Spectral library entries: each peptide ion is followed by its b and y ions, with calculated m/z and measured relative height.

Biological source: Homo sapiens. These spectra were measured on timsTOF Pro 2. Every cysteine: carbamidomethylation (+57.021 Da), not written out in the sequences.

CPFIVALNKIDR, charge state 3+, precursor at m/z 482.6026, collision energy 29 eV
379.730, 428 y(6)++
403.230, 363 y(3)+
405.159, 132 b(3)+
464.782, 1000 y(8)++
518.243, 791 b(4)+
531.325, 648 y(4)+
645.368, 341 y(5)+
688.349, 110 b(6)+
758.452, 264 y(6)+
829.489, 121 y(7)+
928.557, 483 y(8)+

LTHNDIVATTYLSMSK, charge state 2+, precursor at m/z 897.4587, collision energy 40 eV
352.198, 961 b(3)+
365.185, 641 y(3)+
452.217, 282 y(4)+
466.241, 820 b(4)+
565.301, 795 y(5)+
581.268, 859 b(5)+
694.352, 667 b(6)+
728.365, 551 y(6)+
793.420, 449 b(7)+
829.412, 192 y(7)+
864.457, 141 b(8)+
930.460, 539 y(8)+
1001.497, 1000 y(9)+
1066.553, 128 b(10)+
1100.566, 154 y(10)+
1213.650, 141 y(11)+
1328.677, 141 y(12)+
1342.700, 333 b(12)+
1442.720, 474 y(13)+

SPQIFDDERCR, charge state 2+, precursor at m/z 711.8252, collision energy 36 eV
313.151, 262 b(3)+
335.150, 1000 y(2)+
426.235, 862 b(4)+
491.251, 350 y(3)+
573.303, 137 b(5)+
620.293, 288 y(4)+
688.330, 125 b(6)+
735.320, 525 y(5)+
803.357, 612 b(7)+
997.416, 137 y(7)+
1110.500, 175 y(8)+
1248.531, 325 b(10)+

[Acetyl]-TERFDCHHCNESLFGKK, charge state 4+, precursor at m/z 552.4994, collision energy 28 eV
275.208, 249 y(2)+
332.229, 218 y(3)+
479.298, 1000 y(4)+
563.230, 107 b(8)++
592.382, 218 y(5)+
643.245, 223 b(9)++
679.414, 51 y(6)+
691.305, 284 b(5)+
700.267, 122 b(10)++
922.499, 259 y(8)+
988.394, 188 b(7)+
1125.453, 244 b(8)+
1219.589, 254 y(10)+

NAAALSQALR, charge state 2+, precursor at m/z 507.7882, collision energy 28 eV
328.162, 298 b(4)+
487.299, 106 y(4)+
574.331, 1000 y(5)+
687.415, 627 y(6)+
758.452, 362 y(7)+
829.489, 106 y(8)+
900.526, 298 y(9)+

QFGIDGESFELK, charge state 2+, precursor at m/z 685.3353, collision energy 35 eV
260.197, 230 y(2)+
276.134, 336 b(2)+
333.156, 478 b(3)+
389.239, 345 y(3)+
446.240, 469 b(4)+
536.308, 478 y(4)+
561.267, 212 b(5)+
623.340, 655 y(5)+
752.383, 106 y(6)+
809.404, 602 y(7)+
924.431, 1000 y(8)+
1037.515, 248 y(9)+
1094.536, 416 y(10)+
1110.474, 89 b(10)+
1241.605, 177 y(11)+

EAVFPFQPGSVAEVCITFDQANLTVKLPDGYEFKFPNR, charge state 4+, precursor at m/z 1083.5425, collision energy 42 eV
300.155, 682 b(3)+
404.727, 282 y(6)++
447.224, 800 b(4)+
533.283, 118 y(4)+
579.291, 1000 y(9)++
691.345, 129 b(6)+
819.404, 271 b(7)+
962.520, 129 y(16)++
973.478, 494 b(9)+
1019.541, 118 y(17)++
1055.060, 353 y(18)++
1159.578, 282 b(11)+
1272.601, 247 y(10)+
1300.661, 341 y(22)++
1357.203, 118 y(23)++
1369.654, 400 y(11)+
1437.218, 271 y(24)++
1482.738, 118 y(12)+
1587.794, 118 b(29)++

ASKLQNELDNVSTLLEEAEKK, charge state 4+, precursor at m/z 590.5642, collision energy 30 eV
275.208, 962 y(2)+
400.255, 1000 b(4)+
404.250, 453 y(3)+
475.287, 415 y(4)+
574.314, 472 y(10)++
604.330, 434 y(5)+
771.400, 490 b(7)+
846.457, 396 y(7)+
959.541, 773 y(8)+
1060.589, 679 y(9)+
1147.620, 189 y(10)+

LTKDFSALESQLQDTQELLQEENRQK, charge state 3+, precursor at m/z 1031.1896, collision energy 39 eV
343.234, 577 b(3)+
431.272, 346 y(3)+
458.261, 795 b(4)+
522.775, 692 y(8)++
545.315, 680 y(4)+
605.329, 744 b(5)+
763.398, 154 b(7)+
876.483, 128 b(8)+
931.459, 603 y(7)+
1005.525, 436 b(9)+
1108.543, 500 y(18)++
1157.627, 128 y(9)+
1165.085, 1000 y(19)++
1200.604, 179 y(20)++
1244.120, 539 y(21)++
1317.654, 128 y(22)++
1333.700, 539 b(12)+
1375.167, 449 y(23)++
1414.729, 782 y(11)+

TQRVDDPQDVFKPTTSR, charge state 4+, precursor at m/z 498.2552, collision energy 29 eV
230.114, 193 b(2)+
243.145, 235 b(4)++
363.199, 101 y(3)+
386.215, 328 b(3)+
464.246, 370 y(4)+
468.269, 219 y(8)++
561.299, 1000 y(5)+
600.310, 177 b(5)+
638.338, 571 y(11)++
689.394, 227 y(6)+
715.337, 479 b(6)+
715.357, 395 b(12)++
814.407, 109 b(14)++
836.462, 361 y(7)+
908.447, 227 b(16)++
1050.558, 286 y(9)+
1178.616, 92 y(10)+

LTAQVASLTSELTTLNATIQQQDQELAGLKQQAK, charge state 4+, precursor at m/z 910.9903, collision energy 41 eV
346.208, 274 y(3)+
414.235, 1000 b(4)+
474.267, 372 y(4)+
513.303, 478 b(5)+
543.319, 381 y(10)++
584.340, 97 b(6)+
602.362, 425 y(5)+
607.349, 478 y(11)++
664.862, 283 y(12)++
671.372, 469 b(7)+
715.446, 186 y(6)+
728.891, 434 y(13)++
772.468, 203 y(7)+
784.456, 203 b(8)+
792.921, 230 y(14)++
843.505, 381 y(8)+
856.950, 434 y(15)++
913.492, 345 y(16)++
956.589, 212 y(9)+
964.016, 106 y(17)++
972.536, 89 b(10)+
999.534, 593 y(18)++
1056.556, 442 y(19)++
1085.631, 89 y(10)+
1101.579, 425 b(11)+
1113.098, 628 y(20)++
1163.622, 381 y(21)++
1213.690, 469 y(11)+
1214.146, 593 y(22)++
1214.663, 89 b(12)+
1270.688, 469 y(23)++
1315.710, 186 b(13)+
1328.717, 89 y(12)+
1429.249, 221 y(26)++
1456.775, 212 y(13)+
1529.842, 230 b(15)+
1584.834, 89 y(14)+